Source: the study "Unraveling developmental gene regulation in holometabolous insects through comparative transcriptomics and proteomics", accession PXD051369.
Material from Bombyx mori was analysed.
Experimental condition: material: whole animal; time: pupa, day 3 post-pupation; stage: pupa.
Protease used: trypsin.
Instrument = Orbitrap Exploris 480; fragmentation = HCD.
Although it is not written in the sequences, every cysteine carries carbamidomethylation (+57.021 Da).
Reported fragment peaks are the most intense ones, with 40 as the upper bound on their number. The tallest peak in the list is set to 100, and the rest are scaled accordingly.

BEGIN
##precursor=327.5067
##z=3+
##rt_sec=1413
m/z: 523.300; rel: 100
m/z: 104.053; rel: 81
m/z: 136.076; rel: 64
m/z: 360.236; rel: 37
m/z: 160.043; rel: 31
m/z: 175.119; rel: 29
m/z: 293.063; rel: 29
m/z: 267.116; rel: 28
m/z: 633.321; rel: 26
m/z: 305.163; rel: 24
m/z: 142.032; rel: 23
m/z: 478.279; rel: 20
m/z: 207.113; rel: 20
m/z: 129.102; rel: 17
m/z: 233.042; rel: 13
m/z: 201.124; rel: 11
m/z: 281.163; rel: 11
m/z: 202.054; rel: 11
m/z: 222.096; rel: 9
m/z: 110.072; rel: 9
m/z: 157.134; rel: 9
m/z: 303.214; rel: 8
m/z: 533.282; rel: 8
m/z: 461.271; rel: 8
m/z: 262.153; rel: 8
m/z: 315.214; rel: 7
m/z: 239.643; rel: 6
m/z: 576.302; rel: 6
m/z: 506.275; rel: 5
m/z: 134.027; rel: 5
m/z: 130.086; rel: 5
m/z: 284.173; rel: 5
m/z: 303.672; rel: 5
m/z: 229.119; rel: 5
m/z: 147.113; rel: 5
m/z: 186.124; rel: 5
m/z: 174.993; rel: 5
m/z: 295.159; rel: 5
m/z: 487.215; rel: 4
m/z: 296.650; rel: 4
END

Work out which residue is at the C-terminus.
Lysine, symbol K.

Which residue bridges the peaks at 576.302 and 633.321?
Gap 57.019: glycine (G), residue mass 57.021.

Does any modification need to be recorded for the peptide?
The answer is no.

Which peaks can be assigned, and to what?
129.102: y1-H2O
130.086: y1-NH3
136.076: imm Y
147.113: y1
157.134: a2
461.271: y4
576.302: y5
633.321: y6

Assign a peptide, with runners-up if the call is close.
  LAYGDGKEK | confident

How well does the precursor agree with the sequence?
The deviation from the calculated m/z of 327.5064 is +0.8 ppm.

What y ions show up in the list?
y1, y4, y5 and y6.

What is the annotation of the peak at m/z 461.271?
m/z 461.271 is y4: the last 4 residues (GKEK), charge 1+.